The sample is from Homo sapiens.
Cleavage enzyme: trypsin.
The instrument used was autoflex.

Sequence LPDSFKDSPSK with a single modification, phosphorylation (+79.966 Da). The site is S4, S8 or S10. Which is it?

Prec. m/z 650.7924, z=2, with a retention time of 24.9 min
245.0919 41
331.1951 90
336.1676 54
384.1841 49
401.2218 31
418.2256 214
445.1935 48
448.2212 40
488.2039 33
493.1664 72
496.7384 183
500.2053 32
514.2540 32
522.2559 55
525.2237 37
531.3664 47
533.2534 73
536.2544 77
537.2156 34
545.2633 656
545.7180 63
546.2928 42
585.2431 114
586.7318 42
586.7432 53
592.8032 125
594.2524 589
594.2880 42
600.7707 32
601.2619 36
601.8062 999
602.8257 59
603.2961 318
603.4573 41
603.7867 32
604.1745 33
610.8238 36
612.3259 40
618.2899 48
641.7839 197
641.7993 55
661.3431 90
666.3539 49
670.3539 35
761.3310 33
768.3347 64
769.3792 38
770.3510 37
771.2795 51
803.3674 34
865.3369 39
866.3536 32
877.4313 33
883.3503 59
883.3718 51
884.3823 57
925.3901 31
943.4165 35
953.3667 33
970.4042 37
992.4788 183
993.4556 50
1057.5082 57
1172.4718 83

Checked against y4 at 418.2256, y5 at 533.2534 and y6 at 661.3431: S4 fits, no fit for S8. S4 fits y3 at 331.1951, y4 at 418.2256 and y6 at 661.3431; the alternative, S10, fails to. The site of modification is S4; the peptide is LPDS(ph)FKDSPSK.

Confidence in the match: 99%
Peak identities: y3 +PSK 331.1951 | y4 +S 418.2256 | y5 +D 533.2534 | y6 +K 661.3431 | y8^2+ +S(ph)F 488.2039 | y9^2+ +D 545.7180 | y10^2+ +P 594.2524 | b4 493.1664 | b6 +FK 768.3347 | b7 +D 883.3503 | b8 +S 970.4042 | y8-H3PO4 877.4313 | y9-H3PO4 992.4788 | y9-H3PO4^2+ 496.7384 | y9-NH3^2+ 537.2156 | y10-H3PO4^2+ 545.2633 | y10-H2O^2+ 585.2431 | b6-H3PO4 670.3539 | b7-H2O 865.3369 | b8-NH3 953.3667 | b9-H2O^2+ 525.2237 | precursor-H3PO4^2+ 601.8062 | precursor-H2O^2+ 641.7839